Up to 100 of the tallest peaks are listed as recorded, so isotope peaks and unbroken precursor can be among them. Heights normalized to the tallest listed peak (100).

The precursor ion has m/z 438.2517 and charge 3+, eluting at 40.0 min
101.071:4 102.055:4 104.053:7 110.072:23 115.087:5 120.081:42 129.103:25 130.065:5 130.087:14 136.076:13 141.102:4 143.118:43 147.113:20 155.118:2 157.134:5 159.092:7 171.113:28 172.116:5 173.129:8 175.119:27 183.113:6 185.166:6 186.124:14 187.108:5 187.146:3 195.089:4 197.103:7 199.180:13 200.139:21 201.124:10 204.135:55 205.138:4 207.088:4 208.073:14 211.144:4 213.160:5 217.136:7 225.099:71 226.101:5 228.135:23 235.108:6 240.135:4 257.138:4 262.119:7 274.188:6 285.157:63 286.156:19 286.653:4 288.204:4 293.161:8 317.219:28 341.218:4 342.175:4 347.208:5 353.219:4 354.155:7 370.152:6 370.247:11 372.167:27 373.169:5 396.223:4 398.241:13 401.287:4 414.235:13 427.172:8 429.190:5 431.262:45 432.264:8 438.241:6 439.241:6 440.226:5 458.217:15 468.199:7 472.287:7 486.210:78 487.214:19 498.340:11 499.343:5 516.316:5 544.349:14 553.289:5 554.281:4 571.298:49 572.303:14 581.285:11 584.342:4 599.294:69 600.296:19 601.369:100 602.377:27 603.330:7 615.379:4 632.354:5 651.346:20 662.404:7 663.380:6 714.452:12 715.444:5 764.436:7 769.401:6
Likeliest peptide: SHFGGILGINIGK (firm)
PTMs: none
Formula: C60H97N17O16
Calculated mass: 1311.7299 Da
Cleavages seen: 11 of 12
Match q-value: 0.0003
Measured neutral mass: 1311.733 Da
Order not fixed by the main ion series: S1-H2
Ion assignments:
110.072 → imm. H
120.081 → imm. F
129.103 → y1-H2O
130.087 → y1-NH3
143.118 → int(GI-CO)
147.113 → y1
171.113 → int(GI)
172.116 → int(GI) isotope
186.124 → y2-H2O
187.108 → y2-NH3
197.103 → a2
200.139 → int(IN-CO)
204.135 → y2
205.138 → y2 isotope
207.088 → b2-H2O
225.099 → b2
226.101 → b2 isotope
228.135 → int(IN)
262.119 → int(FGG)
285.157 → int(GIN)
317.219 → y3
341.218 → int(INI)
354.155 → b3-H2O
372.167 → b3
373.169 → b3 isotope
398.241 → int(LGIN)
414.235 → y4-NH3
429.190 → b4
431.262 → y4
432.264 → y4 isotope
458.217 → a5
468.199 → b5-H2O
486.210 → b5
487.214 → b5 isotope
544.349 → y5
571.298 → a6
572.303 → a6 isotope
581.285 → b6-H2O
584.342 → y6-NH3
599.294 → b6
600.296 → b6 isotope
601.369 → y6
602.377 → y6 isotope
714.452 → y7
769.401 → b8

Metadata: Peptides were produced with trypsin as the protease. MS instrument: Q Exactive.